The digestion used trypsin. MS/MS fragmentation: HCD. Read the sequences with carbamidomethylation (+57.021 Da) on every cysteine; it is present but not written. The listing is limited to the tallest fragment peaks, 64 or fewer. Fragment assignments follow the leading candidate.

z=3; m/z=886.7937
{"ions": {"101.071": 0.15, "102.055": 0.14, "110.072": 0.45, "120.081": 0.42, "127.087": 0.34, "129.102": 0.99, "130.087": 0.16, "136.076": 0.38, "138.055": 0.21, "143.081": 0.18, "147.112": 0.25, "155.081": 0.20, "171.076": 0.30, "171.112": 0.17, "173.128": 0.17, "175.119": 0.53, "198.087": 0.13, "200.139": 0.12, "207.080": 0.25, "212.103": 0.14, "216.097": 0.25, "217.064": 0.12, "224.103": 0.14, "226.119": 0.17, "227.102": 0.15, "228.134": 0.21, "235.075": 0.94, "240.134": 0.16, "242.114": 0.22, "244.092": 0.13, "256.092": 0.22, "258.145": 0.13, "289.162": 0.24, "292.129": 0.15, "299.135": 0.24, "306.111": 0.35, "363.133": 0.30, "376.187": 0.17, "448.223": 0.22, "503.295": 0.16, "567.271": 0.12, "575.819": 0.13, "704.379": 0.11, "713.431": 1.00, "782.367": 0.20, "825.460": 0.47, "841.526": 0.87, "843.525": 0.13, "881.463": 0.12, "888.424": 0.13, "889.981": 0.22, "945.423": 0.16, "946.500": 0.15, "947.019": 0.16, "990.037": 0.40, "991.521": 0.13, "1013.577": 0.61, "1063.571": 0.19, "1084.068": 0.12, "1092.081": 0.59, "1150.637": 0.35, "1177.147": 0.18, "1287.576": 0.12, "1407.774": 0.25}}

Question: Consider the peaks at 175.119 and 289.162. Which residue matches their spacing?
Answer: For a gap of 114.043, the match is asparagine (N), with residue mass 114.043.

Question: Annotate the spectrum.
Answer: 175.12 = y1+ +R | 289.16 = y2+ +N | 503.30 = y4+ +TI | 713.43 = y6+ +PL | 841.53 = y7+ +K | 1013.58 = y9+ +GD | 1150.64 = y10+ +H | 575.82 = y10++ | 1407.77 = y13+ +GSL | 825.46 = y16++ +GGK | 889.98 = y17++ +E | 990.04 = y19++ +SL | 1063.57 = y20++ +F | 1092.08 = y21++ +G | 1177.15 = y23++ +GL | 235.08 = b2+ +M[+15.9949]S | 306.11 = b3+ +A | 363.13 = b4+ +G | 881.46 = y17-NH3++ | 171.08 = b2-CH4SO+ | 217.06 = b2-H2O+ | 242.11 = b3-CH4SO+ | 299.14 = b4-CH4SO+ | 207.08 = a2+ | 171.11 = internal GL | 198.09 = internal SAG-H2O | 200.14 = internal IN-CO | 216.10 = internal SAG | 228.13 = internal IN | 240.13 = internal GSL-H2O | 244.09 = internal EGG | 258.15 = internal GSL | 292.13 = internal GFS | 102.06 = imm E | 110.07 = imm H | 120.08 = imm F

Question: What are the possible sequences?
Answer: M[+15.9949]SAGLGFSLEGGKGSLHGDKPLTINR
Chance of being right: 0.99
Other possibilities: nothing close

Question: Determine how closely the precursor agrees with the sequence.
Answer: The calculated m/z equals 886.7938; accordingly, the error equals -0.1 ppm.

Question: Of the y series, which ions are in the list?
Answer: y1, y2, y4, y6, y7, y9, y10, y13, y16, y17, y19, y20, y21 and y23.

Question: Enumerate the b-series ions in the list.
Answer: b2, b3 and b4.

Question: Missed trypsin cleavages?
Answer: Uncut after K13; total 1.